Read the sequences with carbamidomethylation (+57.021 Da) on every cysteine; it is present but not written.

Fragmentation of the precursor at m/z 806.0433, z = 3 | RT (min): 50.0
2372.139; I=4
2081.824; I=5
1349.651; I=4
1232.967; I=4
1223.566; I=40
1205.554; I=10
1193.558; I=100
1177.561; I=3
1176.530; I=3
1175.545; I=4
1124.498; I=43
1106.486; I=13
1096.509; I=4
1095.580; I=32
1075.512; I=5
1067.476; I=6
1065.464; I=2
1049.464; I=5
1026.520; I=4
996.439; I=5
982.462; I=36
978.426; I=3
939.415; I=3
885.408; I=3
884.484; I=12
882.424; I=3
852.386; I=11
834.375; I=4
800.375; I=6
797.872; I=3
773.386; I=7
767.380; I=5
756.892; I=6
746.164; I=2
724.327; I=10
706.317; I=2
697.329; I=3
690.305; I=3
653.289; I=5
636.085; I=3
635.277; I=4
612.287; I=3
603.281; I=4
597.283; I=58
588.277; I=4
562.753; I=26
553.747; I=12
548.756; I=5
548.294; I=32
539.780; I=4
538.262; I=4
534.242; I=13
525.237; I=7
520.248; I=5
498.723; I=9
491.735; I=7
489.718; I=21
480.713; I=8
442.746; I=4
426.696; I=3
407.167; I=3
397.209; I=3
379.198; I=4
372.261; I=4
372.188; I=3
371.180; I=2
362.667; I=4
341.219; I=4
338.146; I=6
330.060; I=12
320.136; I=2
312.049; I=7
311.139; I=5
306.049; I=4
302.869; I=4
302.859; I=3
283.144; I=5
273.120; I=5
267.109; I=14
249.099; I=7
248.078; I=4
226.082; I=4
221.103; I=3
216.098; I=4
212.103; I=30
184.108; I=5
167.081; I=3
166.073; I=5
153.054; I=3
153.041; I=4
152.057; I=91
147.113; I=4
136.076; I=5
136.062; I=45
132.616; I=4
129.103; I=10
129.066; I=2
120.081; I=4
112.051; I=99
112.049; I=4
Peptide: EHASIDAQSGAGVPNPSTSAS[+79.9663]PKK, 0.75; or EHASIDAQSGAGVPNPSTS[+79.9663]ASPKK, 0.25
The doubt is over which residue is modified.
From protein: NAD-dependent protein deacetylase sirtuin-2 (SIRT2, Q8IXJ6); Location: 348-371; Species: Homo sapiens
Assigned peaks, assuming the first: 147.113 (y1) | 372.261 (y3) | 697.329 (y6) | 885.408 (y8) | 982.462 (y9) | 491.735 (y9^2) | 1096.509 (y10) | 548.756 (y10^2) | 1193.558 (y11) | 597.283 (y11^2) | 1349.651 (y13) | 882.424 (y18^2) | 1075.512 (y22^2) | 267.109 (b2) | 338.146 (b3) | 538.262 (b5) | 653.289 (b6) | 724.327 (b7) | 362.667 (b7^2) | 852.386 (b8) | 426.696 (b8^2) | 939.415 (b9) | 996.439 (b10) | 498.723 (b10^2) | 1067.476 (b11) | 534.242 (b11^2) | 1124.498 (b12) | 562.753 (b12^2) | 1223.566 (b13) | 612.287 (b13^2) | 129.103 (y1-H2O) | 884.484 (y9-H3PO4) | 442.746 (y9-H3PO4^2) | 1095.580 (y11-H3PO4) | 1175.545 (y11-H2O) | 1176.530 (y11-NH3) | 548.294 (y11-H3PO4^2) | 588.277 (y11-H2O^2) | 1026.520 (y22-H3PO4^2) | 249.099 (b2-H2O) | 320.136 (b3-H2O) | 407.167 (b4-H2O) | 520.248 (b5-H2O) | 635.277 (b6-H2O) | 706.317 (b7-H2O) | 834.375 (b8-H2O) | 978.426 (b10-H2O) | 489.718 (b10-H2O^2) | 1049.464 (b11-H2O) | 525.237 (b11-H2O^2) | 1106.486 (b12-H2O) | 553.747 (b12-H2O^2) | 1205.554 (b13-H2O) | 603.281 (b13-H2O^2) | 773.386 (parent-H3PO4^3) | 800.375 (parent-NH3^3) | 129.066 (int. GA) | 184.108 (int. PN-CO) | 212.103 (int. PN) | 216.098 (int. QS) | 273.120 (int. QSG)

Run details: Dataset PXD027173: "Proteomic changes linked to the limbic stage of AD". Species of origin: Homo sapiens. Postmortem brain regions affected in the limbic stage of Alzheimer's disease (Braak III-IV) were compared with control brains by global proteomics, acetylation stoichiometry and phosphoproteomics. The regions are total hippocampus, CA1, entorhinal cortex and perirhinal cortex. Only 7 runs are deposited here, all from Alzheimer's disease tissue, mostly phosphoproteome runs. Recorded for this sample: material: brain tissue, entorhinal cortex; clinical group: Alzheimer's disease (Braak stage III-IV); extract: Fe(III)-IMAC phosphopeptide enrichment. enzyme=trypsin. Data were collected with HCD fragmentation on Q Exactive HF.